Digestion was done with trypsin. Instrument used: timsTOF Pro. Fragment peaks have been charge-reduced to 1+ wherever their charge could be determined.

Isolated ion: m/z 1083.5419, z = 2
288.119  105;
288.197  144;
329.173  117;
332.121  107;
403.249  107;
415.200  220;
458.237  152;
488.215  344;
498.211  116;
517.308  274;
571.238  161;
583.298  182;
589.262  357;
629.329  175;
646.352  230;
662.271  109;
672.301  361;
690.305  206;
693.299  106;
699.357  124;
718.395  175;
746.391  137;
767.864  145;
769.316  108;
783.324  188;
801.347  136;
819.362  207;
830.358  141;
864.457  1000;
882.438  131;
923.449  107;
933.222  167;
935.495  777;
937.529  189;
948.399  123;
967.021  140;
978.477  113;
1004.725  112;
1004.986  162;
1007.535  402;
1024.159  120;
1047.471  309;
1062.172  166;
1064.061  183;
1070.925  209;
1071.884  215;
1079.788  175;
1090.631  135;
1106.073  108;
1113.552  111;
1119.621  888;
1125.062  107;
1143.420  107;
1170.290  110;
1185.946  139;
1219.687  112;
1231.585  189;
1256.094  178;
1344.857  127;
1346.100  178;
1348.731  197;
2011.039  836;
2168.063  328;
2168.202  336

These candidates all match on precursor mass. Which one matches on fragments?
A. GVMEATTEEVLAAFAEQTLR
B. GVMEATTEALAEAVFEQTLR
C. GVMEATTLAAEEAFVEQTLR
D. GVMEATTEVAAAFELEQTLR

Option A: GVMEATTEEVLAAFAEQTLR.

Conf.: 99%
Assigned peaks:
y7 864.457
y10 1119.621
y8 935.495
b7-H2O 672.301
b6 589.262
b5 488.215
b10 1047.471
y4 517.308
y5 646.352
b8 819.362
b7 690.305
b12 1231.585
y5-NH3 629.329
b8-H2O 801.347
b9 948.399